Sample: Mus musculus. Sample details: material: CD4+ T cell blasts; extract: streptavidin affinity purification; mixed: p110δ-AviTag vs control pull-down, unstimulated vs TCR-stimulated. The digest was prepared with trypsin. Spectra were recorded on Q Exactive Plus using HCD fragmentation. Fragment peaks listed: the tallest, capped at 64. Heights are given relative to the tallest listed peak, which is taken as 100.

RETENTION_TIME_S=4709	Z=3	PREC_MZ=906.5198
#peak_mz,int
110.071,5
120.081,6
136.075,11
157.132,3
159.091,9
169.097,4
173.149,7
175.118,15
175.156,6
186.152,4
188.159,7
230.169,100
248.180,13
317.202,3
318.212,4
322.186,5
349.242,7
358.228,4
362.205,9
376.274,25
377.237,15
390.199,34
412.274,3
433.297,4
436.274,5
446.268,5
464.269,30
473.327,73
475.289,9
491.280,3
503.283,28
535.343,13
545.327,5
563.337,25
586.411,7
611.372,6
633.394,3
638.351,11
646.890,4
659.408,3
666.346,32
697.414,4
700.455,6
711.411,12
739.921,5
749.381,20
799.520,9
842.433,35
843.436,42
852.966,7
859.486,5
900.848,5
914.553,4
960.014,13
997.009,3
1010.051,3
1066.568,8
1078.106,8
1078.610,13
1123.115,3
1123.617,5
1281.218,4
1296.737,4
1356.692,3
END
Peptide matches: {"[TMT6plex]-FSVPGFK[TMT6plex]AEGPEVDVNLPK[TMT6plex]": "99%"}
PTMs: a TMT 6/10/11-plex tag on the N-terminus, a TMT 6/10/11-plex tag on K7 and a TMT 6/10/11-plex tag on K19
Elemental formula: C118[13C]12H204N25[15N]3O34
Matched intensity: 55%
Bond coverage: 14 of 18
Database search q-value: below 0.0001
Organism: Mus musculus
Identified fragments: 376.274: y1+, 473.327: y2+, 586.411: y3+, 700.455: y4+, 799.520: y5+, 914.553: y6+, 1296.737: y10+, 1078.106: y16++, 377.237: b1+, 464.269: b2+, 563.337: b3+, 611.372: b7++, 646.890: b8++, 711.411: b9++, 739.921: b10++, 852.966: b12++, 960.014: b14++, 1066.568: b16++, 1123.115: b17++, 545.327: b3-H2O+, 349.242: a1+, 436.274: a2+, 535.343: a3+, 900.848: p-NH3+++, 633.394: GFK[TMT6plex]A internal, 659.408: PGFK[TMT6plex] internal, 859.486: PGFK[TMT6plex]AE internal, 120.081: imm. F, 230.169: intact tag, 1078.610: y16++ iso1, 1123.617: b17++ iso1